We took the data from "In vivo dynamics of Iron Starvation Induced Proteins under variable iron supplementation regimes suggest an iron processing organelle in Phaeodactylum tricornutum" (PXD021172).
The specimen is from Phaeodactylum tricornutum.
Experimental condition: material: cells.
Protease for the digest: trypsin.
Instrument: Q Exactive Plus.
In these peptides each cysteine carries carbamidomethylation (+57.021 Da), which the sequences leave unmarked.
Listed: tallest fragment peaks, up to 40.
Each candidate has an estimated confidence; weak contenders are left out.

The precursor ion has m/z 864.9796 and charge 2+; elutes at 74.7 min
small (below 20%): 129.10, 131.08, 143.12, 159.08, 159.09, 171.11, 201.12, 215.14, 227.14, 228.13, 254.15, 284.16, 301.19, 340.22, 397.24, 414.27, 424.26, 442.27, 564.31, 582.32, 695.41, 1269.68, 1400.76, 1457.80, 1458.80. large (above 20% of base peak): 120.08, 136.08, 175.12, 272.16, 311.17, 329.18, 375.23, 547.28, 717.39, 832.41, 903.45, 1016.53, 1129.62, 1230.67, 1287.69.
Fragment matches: y13+ = 1287.69, y7+ = 717.39, y9+ = 903.45, y10+ = 1016.53, b4+ = 329.18, b4-H2O+ = 311.17, y8+ = 832.41, y3+ = 375.23, y1+ = 175.12, y11+ = 1129.62, y12+ = 1230.67, b3+ = 272.16, y5+ = 547.28, b2+ = 159.08, b5-H2O+ = 424.26, y15+ M+1 = 1458.80, int(IG-CO) = 143.12, b3-H2O+ = 254.15, int(IG) = 171.11, a5+ = 414.27, y15+ = 1457.80, b5+ = 442.27, b7-H2O+ = 582.32, a4+ = 301.19, y13-H2O+ = 1269.68, int(TV) = 201.12, a2+ = 131.08, b8-H2O+ = 695.41, int(GIG) = 228.13, int(TL) = 215.14, y14+ = 1400.76
Top hit: SAIGIGTLLADGLGDTVR - firm, 99%
Modified residues: none
Precursor error: +1.7 ppm
Backbone bonds with an ion: 13 of 17
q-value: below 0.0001
Measured neutral mass: 1727.945 Da